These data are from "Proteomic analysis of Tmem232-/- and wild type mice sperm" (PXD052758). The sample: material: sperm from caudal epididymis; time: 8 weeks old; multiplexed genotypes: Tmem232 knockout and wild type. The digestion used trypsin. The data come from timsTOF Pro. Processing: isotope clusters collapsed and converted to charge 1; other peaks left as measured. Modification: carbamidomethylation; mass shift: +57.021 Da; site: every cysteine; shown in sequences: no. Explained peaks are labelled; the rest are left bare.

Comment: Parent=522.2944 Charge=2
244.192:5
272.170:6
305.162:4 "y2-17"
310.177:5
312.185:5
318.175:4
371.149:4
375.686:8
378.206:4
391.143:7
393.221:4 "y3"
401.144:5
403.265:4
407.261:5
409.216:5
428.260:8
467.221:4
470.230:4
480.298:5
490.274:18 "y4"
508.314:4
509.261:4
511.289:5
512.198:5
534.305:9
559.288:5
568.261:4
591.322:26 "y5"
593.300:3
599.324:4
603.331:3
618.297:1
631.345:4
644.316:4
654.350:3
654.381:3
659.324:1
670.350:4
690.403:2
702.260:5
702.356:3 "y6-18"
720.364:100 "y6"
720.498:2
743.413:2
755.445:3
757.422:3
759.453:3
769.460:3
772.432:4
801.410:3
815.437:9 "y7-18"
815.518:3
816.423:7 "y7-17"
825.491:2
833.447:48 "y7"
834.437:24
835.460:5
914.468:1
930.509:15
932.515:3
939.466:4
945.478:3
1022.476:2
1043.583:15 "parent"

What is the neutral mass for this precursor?
Mass (neutral) 1042.574 Da, computed as (m/z − 1.00728) × 2.

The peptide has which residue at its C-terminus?
R = arginine.

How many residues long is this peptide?
9 residues in total.

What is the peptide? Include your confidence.
LPLETPAFR (99%)

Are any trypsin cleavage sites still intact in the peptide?
No site was missed.

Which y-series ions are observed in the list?
y3, y4, y5, y6 and y7.

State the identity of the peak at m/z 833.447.
m/z 833.447: y7, the last 7 residues (LETPAFR), charge 1+.

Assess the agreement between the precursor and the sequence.
Since the calculated m/z is 522.2978, the error works out to -6.6 ppm.